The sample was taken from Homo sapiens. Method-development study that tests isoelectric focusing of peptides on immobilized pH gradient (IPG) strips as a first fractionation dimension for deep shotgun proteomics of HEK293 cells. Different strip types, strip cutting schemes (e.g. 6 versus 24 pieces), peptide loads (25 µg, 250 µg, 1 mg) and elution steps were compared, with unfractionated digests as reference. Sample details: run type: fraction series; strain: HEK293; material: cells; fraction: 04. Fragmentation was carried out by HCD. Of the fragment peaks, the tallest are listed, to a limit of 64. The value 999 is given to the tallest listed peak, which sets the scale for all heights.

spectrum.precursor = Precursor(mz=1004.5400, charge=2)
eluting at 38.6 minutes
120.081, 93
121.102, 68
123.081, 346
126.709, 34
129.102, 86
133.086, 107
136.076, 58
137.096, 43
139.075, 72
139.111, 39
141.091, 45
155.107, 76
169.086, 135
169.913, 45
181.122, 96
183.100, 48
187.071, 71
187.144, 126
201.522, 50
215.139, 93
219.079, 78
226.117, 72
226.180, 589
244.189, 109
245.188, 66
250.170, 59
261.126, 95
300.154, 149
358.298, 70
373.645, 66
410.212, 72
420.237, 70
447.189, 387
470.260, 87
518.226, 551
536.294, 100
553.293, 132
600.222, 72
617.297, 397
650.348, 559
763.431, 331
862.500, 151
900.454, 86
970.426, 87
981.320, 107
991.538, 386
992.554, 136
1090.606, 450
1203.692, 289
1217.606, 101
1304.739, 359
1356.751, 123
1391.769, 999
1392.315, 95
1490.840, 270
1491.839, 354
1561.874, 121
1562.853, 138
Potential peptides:
1) DALM[Oxidation]AVSTLVEVLGGEFLK, 99%
Modifications: oxidation on M4
Chemical formula: C90H150N20O29S
Theoretical neutral mass: 2007.0598 Da
Precursor error: +2.8 ppm
Matched intensity: 65%
From protein: Importin subunit beta-1 (KPNB1, Q14974)
Protein's organism: Homo sapiens
Neutral mass: 2007.065 Da
Order not shown by the fragments: D1-A2, G14-K19
Fragment annotation: 650.35 is y6; 763.43 is y7; 862.50 is y8; 991.54 is y9; 1090.61 is y10; 1203.69 is y11; 1304.74 is y12; 1391.77 is y13; 1490.84 is y14; 1561.87 is y15; 187.07 is b2; 300.15 is b3; 447.19 is b4; 518.23 is b5; 617.30 is b6; 129.10 is y1-18; 553.29 is b6-64; 900.45 is b9-18; 187.14 is int TL-28; 215.14 is int TL; 219.08 is int M[Oxidation]A; 261.13 is int LM[Oxidation]; 120.08 is imm F; 1491.84 is y14 M+1